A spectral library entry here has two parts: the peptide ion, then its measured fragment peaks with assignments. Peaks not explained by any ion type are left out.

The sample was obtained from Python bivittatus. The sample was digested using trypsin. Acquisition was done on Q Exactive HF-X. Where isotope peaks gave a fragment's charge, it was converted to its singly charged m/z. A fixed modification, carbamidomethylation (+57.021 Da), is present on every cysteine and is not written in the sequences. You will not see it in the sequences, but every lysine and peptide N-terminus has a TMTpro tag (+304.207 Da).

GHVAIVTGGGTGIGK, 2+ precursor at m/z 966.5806
{305.2143, 17} intact tag
{362.2357, 22} b1
{451.3198, 27} y1
{471.2996, 16} a2
{499.2946, 71} b2
{508.3413, 67} y2
{570.3682, 27} a3
{598.3631, 80} b3
{621.4253, 12} y3
{641.4045, 6} a4
{669.4001, 100} b4
{678.4463, 24} y4
{754.4896, 16} a5
{779.4935, 13} y5
{782.4841, 93} b5
{836.5151, 14} y6
{853.5576, 5} a6
{881.5527, 26} b6
{893.5389, 7} y7
{950.5593, 44} y8
{964.5908, 5} b7-H2O
{982.6000, 5} b7
{1021.6113, 3} b8-H2O
{1033.5944, 6} y9-H2O
{1039.6213, 8} b8
{1051.6062, 69} y9
{1096.6440, 7} b9
{1132.6655, 4} y10-H2O
{1150.6749, 56} y10
{1153.6658, 5} b10
{1236.6949, 4} b11-H2O
{1254.7063, 5} b11
{1263.7610, 24} y11
{1293.7228, 5} b12-H2O
{1311.7335, 9} b12
{1481.8412, 5} b14
{1570.9263, 5} y14
Probability correct: 99%

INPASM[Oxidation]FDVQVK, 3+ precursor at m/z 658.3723
{120.0810, 18} Imm-F
{169.0970, 1} internal-PA
{187.1077, 5} internal-DV-CO
{200.1394, 3} internal-VQ-CO
{215.1026, 2} internal-DV
{217.0642, 4} internal-SM[Oxidation]-H2O
{226.1635, 1} y1++
{228.1343, 7} internal-VQ
{235.0747, 16} internal-SM[Oxidation]
{235.1078, 2} internal-FD-CO
{263.1032, 5} internal-FD
{267.1164, 3} internal-M[Oxidation]F-CO
{295.1110, 6} internal-M[Oxidation]F
{305.2144, 13} intact tag
{343.1611, 2} internal-DVQ
{382.1429, 3} internal-SM[Oxidation]F
{390.3035, 7} a1
{403.1647, 2} internal-PASM[Oxidation]
{410.1382, 9} internal-M[Oxidation]FD
{418.2987, 26} b1
{451.3201, 92} y1
{497.1704, 15} internal-SM[Oxidation]FD
{504.3470, 3} a2
{532.3420, 100} b2
{550.3889, 52} y2
{629.3939, 20} b3
{660.4365, 12} y3-H2O
{661.4205, 15} y3-NH3
{665.2601, 10} internal-PASM[Oxidation]FD
{672.4369, 11} a4
{678.4476, 25} y3
{700.4316, 62} b4
{759.4680, 2} a5
{769.4531, 35} b5-H2O
{777.5158, 10} y4
{787.4634, 26} b5
{870.5005, 3} b6-CH4SO
{875.5156, 1} y5-NH3
{892.5434, 7} y5
{916.4875, 11} b6-H2O
{934.4995, 8} b6
{1039.6118, 3} y6
{1132.5961, 14} b8-CH4SO
{1178.5830, 5} b8-H2O
{1196.5944, 8} b8
{1295.6615, 1} b9
Probability correct: 99%

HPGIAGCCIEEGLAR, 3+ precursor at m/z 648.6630
{110.0716, 7} Imm-H
{155.0814, 21} internal-PG
{158.0923, 3} y1-NH3
{175.1189, 15} y1
{218.0595, 1} internal-GC
{221.6401, 6} b1++
{229.1294, 2} y2-NH3
{242.1495, 1} internal-GIA
{246.1560, 4} y2
{268.1656, 11} internal-PGI
{289.0963, 2} internal-AGC
{305.2142, 11} intact tag
{321.0685, 3} internal-CC
{339.2025, 4} internal-PGIA
{359.2399, 2} y3
{378.0897, 2} internal-GCC
{414.2784, 29} a1
{416.2617, 20} y4
{419.2463, 5} b6++
{442.2733, 100} b1
{511.3308, 2} a2
{527.2926, 1} y5-H2O
{539.3256, 11} b2
{545.3043, 17} y5
{568.3519, 6} a3
{596.3470, 98} b3
{656.3379, 3} y6-H2O
{674.3471, 30} y6
{681.4362, 46} a4
{709.4310, 26} b4
{780.4683, 17} b5
{787.4310, 21} y7
{837.4888, 2} b6
{947.4611, 22} y8
{997.5194, 5} b7
{1090.4678, 1} y9-NH3
{1107.4916, 12} y9
{1129.5555, 5} a8
{1147.4847, 2} y10-NH3
{1157.5497, 3} b8
{1164.5131, 46} y10
{1218.5312, 2} y11-NH3
{1235.5503, 40} y11
{1348.6346, 5} y12
Probability correct: 99%

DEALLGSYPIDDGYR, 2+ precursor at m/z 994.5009
{136.0757, 5} Imm-Y
{158.0924, 3} y1-NH3
{175.1190, 12} y1
{305.2141, 4} intact tag
{321.1554, 1} y2-NH3
{326.1711, 2} internal-PID
{378.1773, 1} y3-NH3
{395.2037, 60} y3
{420.2413, 14} b1
{441.1978, 2} internal-PIDD
{493.2037, 2} y4-NH3
{510.2306, 34} y4
{521.2888, 3} a2
{549.2841, 9} b2
{592.3252, 3} a3
{608.2302, 2} y5-NH3
{620.3209, 16} b3
{625.2574, 3} y5
{705.4100, 4} a4
{733.4050, 21} b4
{818.3685, 4} y7-NH3
{818.4968, 1} a5
{835.3945, 11} y7
{846.4892, 13} b5
{903.5110, 6} b6
{972.5326, 5} b7-H2O
{990.5426, 8} b7
{998.4564, 4} y8
{1085.4890, 5} y9
{1125.6105, 3} a8
{1135.5944, 7} b8-H2O
{1142.5115, 17} y10
{1153.6062, 6} b8
{1255.5959, 12} y11
{1368.6805, 5} y12
{1439.7156, 9} y13
{1478.7682, 4} b11
{1550.7512, 2} y14-H2O
{1568.7594, 15} y14
{1593.7981, 5} b12
{1987.9928, 100} parent
Probability correct: 99%